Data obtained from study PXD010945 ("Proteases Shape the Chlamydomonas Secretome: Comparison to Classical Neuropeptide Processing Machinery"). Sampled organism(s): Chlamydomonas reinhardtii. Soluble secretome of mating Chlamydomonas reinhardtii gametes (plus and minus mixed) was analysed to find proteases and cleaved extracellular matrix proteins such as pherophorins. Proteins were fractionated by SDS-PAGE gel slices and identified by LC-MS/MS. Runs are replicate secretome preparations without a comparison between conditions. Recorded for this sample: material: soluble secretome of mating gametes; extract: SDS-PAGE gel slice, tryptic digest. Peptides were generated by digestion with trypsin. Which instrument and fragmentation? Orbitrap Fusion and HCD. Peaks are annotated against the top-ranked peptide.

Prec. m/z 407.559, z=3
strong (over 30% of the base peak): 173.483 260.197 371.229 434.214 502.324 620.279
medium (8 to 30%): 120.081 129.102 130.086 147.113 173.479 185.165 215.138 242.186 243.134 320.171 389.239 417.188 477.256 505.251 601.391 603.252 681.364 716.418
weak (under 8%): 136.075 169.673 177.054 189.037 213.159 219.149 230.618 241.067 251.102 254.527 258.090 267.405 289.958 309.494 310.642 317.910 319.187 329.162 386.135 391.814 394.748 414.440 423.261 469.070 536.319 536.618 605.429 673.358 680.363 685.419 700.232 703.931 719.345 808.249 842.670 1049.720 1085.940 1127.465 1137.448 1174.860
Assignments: y1 +K at 147.11; y2 +L at 260.20; y3 +E at 389.24; y4 +I at 502.32; y5 +V at 601.39; y6 +D at 716.42; b2 +RY at 320.17; b3 +N at 434.21; b4 +A at 505.25; b5 +D at 620.28; b5^2+ at 310.64; b6 +V at 719.35; y1-18 at 129.10; y1-17 at 130.09; y2-18 at 242.19; y3-18 at 371.23; b3-17 at 417.19; b5-17 at 603.25; a4 at 477.26; internal VI-28 at 185.17; internal VI at 213.16; internal IE-28 at 215.14; internal IE at 243.13; imm. Y at 136.08
Top hit: RYNADVIELK
Confidence in the match: 99%
Other candidates: nothing close
Elemental formula: C54H89N15O17 | Theoretical neutral mass: 1219.6561 Da | Explained intensity: 58% | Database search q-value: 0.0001 | Source protein: alanine--glyoxylate transaminase (CHLRE_06g294650v5, A8JFJ2) | Measured neutral mass: 1219.655 Da | Order not fixed by the main ion series: R1-Y2